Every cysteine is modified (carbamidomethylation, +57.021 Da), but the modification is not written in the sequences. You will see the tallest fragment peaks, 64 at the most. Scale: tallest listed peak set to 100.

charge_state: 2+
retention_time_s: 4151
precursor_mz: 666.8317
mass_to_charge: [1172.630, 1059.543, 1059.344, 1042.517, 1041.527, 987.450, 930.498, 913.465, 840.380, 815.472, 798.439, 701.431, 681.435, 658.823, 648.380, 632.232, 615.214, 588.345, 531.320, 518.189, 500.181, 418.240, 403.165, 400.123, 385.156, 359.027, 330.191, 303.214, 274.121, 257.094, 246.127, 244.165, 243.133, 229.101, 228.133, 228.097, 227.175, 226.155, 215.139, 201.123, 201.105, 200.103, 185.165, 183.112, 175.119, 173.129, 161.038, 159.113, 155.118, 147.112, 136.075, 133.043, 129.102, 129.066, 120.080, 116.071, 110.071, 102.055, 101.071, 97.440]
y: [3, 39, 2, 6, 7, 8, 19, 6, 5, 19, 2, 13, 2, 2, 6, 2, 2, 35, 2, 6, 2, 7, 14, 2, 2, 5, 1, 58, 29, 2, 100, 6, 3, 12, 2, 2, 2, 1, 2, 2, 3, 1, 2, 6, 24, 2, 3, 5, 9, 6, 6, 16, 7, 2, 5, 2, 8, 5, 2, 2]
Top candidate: CLEDNLGIDKR (very strong)
Molecular formula: C54H93N17O20S
Calculated monoisotopic mass: 1331.6503 Da
Precursor mass error: -1.1 ppm
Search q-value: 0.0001
Precursor neutral mass: 1331.649 Da
Identified fragments:
102.055,immonium E
133.043,a1
175.119,y1
215.139,LE-CO internal
228.133,NL internal
243.133,LE internal
246.127,a2
274.121,b2
303.214,y2
385.156,b3-H2O
403.165,b3
418.240,y3
500.181,b4-H2O
518.189,b4
531.320,y4
588.345,y5
632.232,b5
701.431,y6
798.439,y7-NH3
815.472,y7
913.465,y8-NH3
930.498,y8
1041.527,y9-H2O
1042.517,y9-NH3
1059.543,y9
1172.630,y10

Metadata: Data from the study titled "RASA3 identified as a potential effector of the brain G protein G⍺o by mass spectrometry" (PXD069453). The biological material was derived from Mus musculus. Experimental condition: material: whole brain lysate immunoprecipitate; treatment: anti-Gαo IP, GTPγS; dose: 100 µM nucleotide; extract: gel plug in-gel tryptic digest. The digest was prepared with trypsin. The mass spectrometer was Q Exactive Plus.